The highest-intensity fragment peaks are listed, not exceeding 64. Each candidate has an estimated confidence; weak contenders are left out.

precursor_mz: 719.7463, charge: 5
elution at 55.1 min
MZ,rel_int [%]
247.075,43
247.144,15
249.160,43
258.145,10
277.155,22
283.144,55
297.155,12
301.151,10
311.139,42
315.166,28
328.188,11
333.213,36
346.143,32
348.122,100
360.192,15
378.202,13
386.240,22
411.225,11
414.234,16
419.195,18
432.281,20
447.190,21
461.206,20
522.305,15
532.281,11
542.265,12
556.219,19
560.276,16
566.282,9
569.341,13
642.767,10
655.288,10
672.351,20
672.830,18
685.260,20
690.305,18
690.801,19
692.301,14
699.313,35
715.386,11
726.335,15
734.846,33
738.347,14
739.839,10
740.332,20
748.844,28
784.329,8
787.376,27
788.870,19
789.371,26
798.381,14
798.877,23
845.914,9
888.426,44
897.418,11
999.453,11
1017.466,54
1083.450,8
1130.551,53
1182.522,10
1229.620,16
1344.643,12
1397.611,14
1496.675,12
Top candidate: LSNVNQMEHGETGVVFYLTMDVLETDCHVVSK (0.99)
Calculated mass: 3593.6840 Da
Precursor error: +3.1 ppm
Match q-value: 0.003
Residues the ladder does not order: L1-N3, N5-M7, E8-G13, F16-L18, T25-D26, V30-K32
Peak identities: 348.122 is int TMD; 283.144 is int FY-CO; 1017.466 is y9+; 1130.551 is y10+; 888.426 is y8+; 247.075 is int MD; 249.160 is int YL-CO; 311.139 is int FY; 333.213 is y3+; 699.313 is b13++; 346.143 is int MDV; 315.166 is b3+; 748.844 is b14++; 787.376 is b7+; 789.371 is b15-H2O++; 798.877 is b15++ 13C; 277.155 is int YL; 386.240 is a4+; 447.190 is int TMDV; 672.351 is y6+; 432.281 is y4+; 740.332 is b14-NH3++; 461.206 is int LTMD; 788.870 is y14++; 690.801 is b13-NH3++; 690.305 is b13-H2O++; 672.830 is y12++; 1229.620 is y11+; 414.234 is b4+; 360.192 is int YLT-H2O; 247.144 is int VF; 1397.611 is b13+; 738.347 is y13++; 798.381 is b15++; 569.341 is y5+; 378.202 is int YLT; 1344.643 is y12+; 297.155 is b3-H2O+; 1496.675 is b14+; 999.453 is y9-H2O+; 328.188 is int DVL; 739.839 is b14-H2O++; 258.145 is int TGV; 301.151 is int SNV

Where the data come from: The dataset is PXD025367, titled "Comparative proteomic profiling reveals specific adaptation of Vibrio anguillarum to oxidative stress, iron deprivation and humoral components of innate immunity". Recorded for this sample: organism: Vibrio anguillarum. Digestion protease: trypsin. Spectra were recorded on Q Exactive using HCD fragmentation.